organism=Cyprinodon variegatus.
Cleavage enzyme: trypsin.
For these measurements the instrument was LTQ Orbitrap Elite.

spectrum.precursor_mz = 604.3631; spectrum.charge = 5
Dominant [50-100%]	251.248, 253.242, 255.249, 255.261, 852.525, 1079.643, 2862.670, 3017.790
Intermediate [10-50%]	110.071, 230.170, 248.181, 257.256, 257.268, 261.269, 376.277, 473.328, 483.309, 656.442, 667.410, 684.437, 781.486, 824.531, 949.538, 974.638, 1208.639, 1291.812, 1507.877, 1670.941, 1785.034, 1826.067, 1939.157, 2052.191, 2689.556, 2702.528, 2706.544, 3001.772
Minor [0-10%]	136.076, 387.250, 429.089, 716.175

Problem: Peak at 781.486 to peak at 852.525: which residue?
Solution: Gap of 71.039 observed, consistent with residue mass 71.037 for alanine (A).

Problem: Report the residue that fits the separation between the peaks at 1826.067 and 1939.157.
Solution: The peaks are 113.090 apart, matching leucine or isoleucine (L/I) with residue mass 113.084.

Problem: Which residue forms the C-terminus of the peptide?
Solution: The residue is lysine (K).

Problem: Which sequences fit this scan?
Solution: [+229.1629]-RLGQPAINIYTDK[+229.1629]DSGK[+229.1629]PK[+229.1629] (0.99)

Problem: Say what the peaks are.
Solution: 3017.790 = prec, 1079.643 = b8, 852.525 = b6, 230.170 = intact tag, 473.328 = y2, 1826.067 = y10, 824.531 = a6, 684.437 = b4, 376.277 = y1, 974.638 = y5, 656.442 = a4, 781.486 = b5, 483.309 = b7^2, 667.410 = b4-NH3, 1939.157 = y11, 136.076 = imm Y

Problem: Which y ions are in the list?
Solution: y1, y2, y5, y10 and y11.

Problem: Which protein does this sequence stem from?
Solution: EWS RNA-binding protein 1b (A0A3Q2D020), residues 353 to 371.

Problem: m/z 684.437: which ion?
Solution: The ion b4 gives the peak at m/z 684.437; it corresponds to the first 4 residues (RLGQ), charge 1+.

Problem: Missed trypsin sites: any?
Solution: 2, after R1 and K13.